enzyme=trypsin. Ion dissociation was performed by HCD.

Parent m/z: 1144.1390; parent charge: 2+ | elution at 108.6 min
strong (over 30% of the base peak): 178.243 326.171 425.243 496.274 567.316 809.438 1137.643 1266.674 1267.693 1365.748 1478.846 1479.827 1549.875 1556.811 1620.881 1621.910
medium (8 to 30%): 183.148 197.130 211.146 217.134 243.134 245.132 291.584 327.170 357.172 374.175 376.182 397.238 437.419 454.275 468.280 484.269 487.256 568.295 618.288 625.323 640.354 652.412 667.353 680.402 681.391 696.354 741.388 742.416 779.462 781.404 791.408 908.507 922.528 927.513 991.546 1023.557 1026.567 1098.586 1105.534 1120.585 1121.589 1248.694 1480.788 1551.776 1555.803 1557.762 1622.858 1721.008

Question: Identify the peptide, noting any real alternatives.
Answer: {"EIPLDVAALVEPLSVTWHAVK": "confident"}

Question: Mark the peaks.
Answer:
  243.134 b2
  326.171 int PLD
  454.275 y4
  496.274 int PLDVA
  567.316 int PLDVAA
  568.295 b5
  625.323 y11-17^2
  640.354 y5
  667.353 b6
  809.438 b8
  922.528 b9
  927.513 y8
  1023.557 y9-17
  1137.643 y10
  1248.694 y11-18
  1266.674 y11
  1365.748 y12
  1478.846 y13
  1549.875 y14
  1620.881 y15

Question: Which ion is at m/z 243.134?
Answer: The peak at m/z 243.134 is the ion b2, which here means the first 2 residues (EI), charge 1+.

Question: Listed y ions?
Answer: y4, y5, y8, y10, y11, y12, y13, y14 and y15.

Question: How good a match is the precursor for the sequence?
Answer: Computed m/z 1144.1385, giving +0.5 ppm error.

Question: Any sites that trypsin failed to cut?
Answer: None.